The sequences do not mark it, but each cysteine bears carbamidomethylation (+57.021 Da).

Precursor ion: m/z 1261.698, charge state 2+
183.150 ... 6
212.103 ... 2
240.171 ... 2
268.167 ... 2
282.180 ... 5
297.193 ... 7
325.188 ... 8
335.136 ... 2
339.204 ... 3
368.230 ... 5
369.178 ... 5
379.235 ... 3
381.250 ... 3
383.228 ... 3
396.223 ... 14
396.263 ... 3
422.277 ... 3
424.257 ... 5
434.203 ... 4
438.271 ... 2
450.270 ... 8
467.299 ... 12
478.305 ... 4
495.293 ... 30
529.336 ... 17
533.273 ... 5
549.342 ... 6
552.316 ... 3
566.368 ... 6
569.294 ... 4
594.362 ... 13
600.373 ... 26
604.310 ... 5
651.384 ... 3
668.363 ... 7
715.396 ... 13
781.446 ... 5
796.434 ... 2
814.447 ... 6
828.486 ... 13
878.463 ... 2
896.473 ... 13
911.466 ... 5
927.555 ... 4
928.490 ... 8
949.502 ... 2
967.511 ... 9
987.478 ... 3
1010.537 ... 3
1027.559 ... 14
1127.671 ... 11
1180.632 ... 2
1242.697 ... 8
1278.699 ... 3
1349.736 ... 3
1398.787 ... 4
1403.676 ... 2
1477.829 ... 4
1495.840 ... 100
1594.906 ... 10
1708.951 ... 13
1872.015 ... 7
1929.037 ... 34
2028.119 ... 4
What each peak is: 1495.84 -> y15 | 1929.04 -> y19 | 495.29 -> b6 | 600.37 -> y6 | 529.34 -> y5 | 1027.56 -> b11 | 715.40 -> y7 | 1708.95 -> y17 | 828.49 -> y8 | 594.36 -> b7 | 467.30 -> a6 | 1127.67 -> y11 | 1594.91 -> y16 | 928.49 -> b10 | 1242.70 -> y12 | 325.19 -> internal-GGPI | 1872.02 -> y18 | 814.45 -> b9 | 566.37 -> a7 | 424.26 -> b5 | 911.47 -> b10-NH3 | 282.18 -> internal-PIA | 369.18 -> internal-PGVD | 1477.83 -> y15-H2O | 927.56 -> y9 | 434.20 -> internal-VGYN | 2028.12 -> y20 | 1398.79 -> y14 | 569.29 -> internal-PGVDSL | 1010.54 -> b11-NH3 | 396.26 -> a5 | 383.23 -> internal-APTL | 651.38 -> b8 | 339.20 -> internal-GPIA | 381.25 -> internal-PIAV | 212.10 -> internal-GGP | 438.27 -> internal-PIAVG | 268.17 -> internal-GPI | 796.43 -> b9-H2O | 335.14 -> internal-GYN
Candidate peptides: {"VGGPIAVGYNVPGVDSLVLDAPTLAK": "very high, 99%"}
Modifications: none; Chemical formula: C115H188N28O35; Theoretical neutral mass: 2521.3792 Da; Explained intensity: 78%; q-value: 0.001; Organism: Streptomyces rimosus; Neutral mass: 2521.381 Da; Termini: one end was not made by the enzyme; Residues the ladder does not order: V1-I5, G13-V14, S16-L17, P22-K26

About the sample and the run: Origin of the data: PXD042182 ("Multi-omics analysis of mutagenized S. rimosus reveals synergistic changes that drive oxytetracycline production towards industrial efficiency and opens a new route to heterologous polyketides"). Sample from Streptomyces rimosus subsp. rimosus. Recorded for this sample: material: cells. The digest was prepared with trypsin. Note that the instrument was Q Exactive HF. Charge deconvolution was applied to those fragments whose charge was readable.